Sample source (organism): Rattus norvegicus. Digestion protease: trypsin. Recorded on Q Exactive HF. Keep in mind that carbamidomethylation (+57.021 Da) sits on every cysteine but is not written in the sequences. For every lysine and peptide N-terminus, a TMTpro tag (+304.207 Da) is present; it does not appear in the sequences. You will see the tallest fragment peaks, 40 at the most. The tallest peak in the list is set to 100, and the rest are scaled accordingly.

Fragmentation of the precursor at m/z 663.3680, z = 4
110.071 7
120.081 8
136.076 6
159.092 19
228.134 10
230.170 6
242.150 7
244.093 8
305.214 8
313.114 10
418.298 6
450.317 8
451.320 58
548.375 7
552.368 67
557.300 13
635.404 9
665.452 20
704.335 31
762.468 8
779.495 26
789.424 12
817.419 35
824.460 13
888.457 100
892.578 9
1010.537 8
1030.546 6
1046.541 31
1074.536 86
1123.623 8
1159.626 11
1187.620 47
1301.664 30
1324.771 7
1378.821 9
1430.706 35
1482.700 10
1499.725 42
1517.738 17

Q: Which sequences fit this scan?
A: HDM(ox)LAWINESLQLNLTK
How sure: secure, 99%
Other candidates: -

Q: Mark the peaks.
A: 110.071 immonium H, 159.092 immonium W, 228.134 internal IN, 242.150 internal LQ, 244.093 internal NE, 305.214 intact tag, 451.320 y1, 552.368 y2, 557.300 b2, 665.452 y3, 704.335 b3, 762.468 y4-NH3, 779.495 y4, 789.424 a4, 817.419 b4, 824.460 b5-CH4SO, 888.457 b5, 892.578 y5, 1010.537 b6-CH4SO, 1046.541 a6, 1074.536 b6, 1123.623 b7-CH4SO, 1159.626 a7, 1187.620 b7, 1301.664 b8, 1430.706 b9, 1499.725 b10-H2O, 1517.738 b10

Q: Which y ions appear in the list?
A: y1, y2, y3, y4 and y5.

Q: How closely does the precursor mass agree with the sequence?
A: The m/z should be 663.3684 in theory, so the error is -0.6 ppm.

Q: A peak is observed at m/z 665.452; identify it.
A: mz=665.452; ion=y3; description=the last 3 residues (LTK), charge 1+

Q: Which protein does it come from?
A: Microtubule-associated protein RP/EB family member 1 (Mapre1, Q66HR2), residues 18 to 34; number of other genes with the same peptide: 1.